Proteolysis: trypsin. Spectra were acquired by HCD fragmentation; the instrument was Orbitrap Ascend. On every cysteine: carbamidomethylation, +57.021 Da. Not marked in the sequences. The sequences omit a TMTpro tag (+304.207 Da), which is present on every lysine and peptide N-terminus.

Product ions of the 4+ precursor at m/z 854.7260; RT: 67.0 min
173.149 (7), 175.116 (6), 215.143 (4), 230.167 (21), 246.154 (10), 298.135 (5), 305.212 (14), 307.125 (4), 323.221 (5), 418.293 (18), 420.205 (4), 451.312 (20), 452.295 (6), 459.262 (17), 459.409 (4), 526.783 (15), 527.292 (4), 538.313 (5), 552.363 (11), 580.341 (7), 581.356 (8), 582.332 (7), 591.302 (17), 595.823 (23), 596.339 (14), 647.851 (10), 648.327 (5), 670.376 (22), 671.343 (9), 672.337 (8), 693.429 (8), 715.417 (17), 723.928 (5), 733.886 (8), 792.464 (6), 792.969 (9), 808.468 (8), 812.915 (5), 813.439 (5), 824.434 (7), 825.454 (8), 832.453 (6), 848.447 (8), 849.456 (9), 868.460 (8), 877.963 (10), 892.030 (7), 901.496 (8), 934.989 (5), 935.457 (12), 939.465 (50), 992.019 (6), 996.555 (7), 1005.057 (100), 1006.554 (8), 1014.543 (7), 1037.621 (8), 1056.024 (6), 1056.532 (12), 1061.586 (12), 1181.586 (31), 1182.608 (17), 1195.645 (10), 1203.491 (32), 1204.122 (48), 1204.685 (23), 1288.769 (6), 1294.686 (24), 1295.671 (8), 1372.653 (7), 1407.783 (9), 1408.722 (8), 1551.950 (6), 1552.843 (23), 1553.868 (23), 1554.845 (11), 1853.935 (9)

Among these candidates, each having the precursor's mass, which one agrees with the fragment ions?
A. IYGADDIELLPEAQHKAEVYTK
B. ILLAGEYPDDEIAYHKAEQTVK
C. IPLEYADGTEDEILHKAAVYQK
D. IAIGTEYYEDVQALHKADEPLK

Choice A, IYGADDIELLPEAQHKAEVYTK. Series b and y, matched ions: 11 for A, 3 for B, 2 for C and 2 for D.

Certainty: high
Fragment annotation: 1005.06 y12^2+; 939.47 b6; 1181.59 b8; 1294.69 b9; 670.38 y12^3+; 451.31 y1; 418.29 b1; 715.42 y3; 305.21 intact tag; 1061.59 y13^2+; 552.36 y2; 792.97 y8^2+ M+1; 581.36 b2; 824.43 b5; 996.56 y6-H2O; 792.46 y8^2+; 298.14 int(PEA); 723.93 y7^2+